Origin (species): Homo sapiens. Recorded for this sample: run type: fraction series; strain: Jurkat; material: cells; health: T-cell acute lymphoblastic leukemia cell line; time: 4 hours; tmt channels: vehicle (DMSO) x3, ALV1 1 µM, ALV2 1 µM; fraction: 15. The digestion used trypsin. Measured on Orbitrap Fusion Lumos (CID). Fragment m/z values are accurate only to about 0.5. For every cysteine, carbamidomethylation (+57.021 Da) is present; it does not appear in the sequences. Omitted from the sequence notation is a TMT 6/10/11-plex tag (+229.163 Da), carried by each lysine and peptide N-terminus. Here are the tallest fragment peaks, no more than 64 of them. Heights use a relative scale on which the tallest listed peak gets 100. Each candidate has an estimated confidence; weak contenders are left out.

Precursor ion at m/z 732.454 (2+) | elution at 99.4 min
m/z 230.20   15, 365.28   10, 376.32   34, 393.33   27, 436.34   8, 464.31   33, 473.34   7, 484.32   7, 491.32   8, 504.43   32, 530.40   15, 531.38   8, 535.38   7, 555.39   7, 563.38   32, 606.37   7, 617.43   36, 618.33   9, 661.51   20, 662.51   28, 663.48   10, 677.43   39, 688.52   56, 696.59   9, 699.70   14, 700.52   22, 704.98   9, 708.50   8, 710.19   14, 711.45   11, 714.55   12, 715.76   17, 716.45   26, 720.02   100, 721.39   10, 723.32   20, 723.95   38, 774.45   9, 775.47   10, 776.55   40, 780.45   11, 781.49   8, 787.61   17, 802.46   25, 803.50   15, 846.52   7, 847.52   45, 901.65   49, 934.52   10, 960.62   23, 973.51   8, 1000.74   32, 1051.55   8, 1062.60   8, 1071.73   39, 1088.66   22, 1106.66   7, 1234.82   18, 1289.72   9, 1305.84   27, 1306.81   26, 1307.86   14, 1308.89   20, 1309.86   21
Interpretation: YAVNVALQK
Confidence: high, 99%
Other candidates: nothing close
Formula: C62[13C]8H116N14[15N]2O17; Theoretical neutral mass: 1462.8913 Da; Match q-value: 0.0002; Species: Homo sapiens; Residues the ladder does not order: none
Peak identities: 365.28 a1; 376.32 y1; 393.33 b1; 436.34 a2; 464.31 b2; 504.43 y2; 535.38 a3; 563.38 b3; 617.43 y3; 618.33 y3 iso1; 677.43 b4; 688.52 y4; 723.32 precursor-18^2; 776.55 b5; 787.61 y5; 847.52 b6; 901.65 y6; 960.62 b7; 1000.74 y7; 1071.73 y8; 1088.66 b8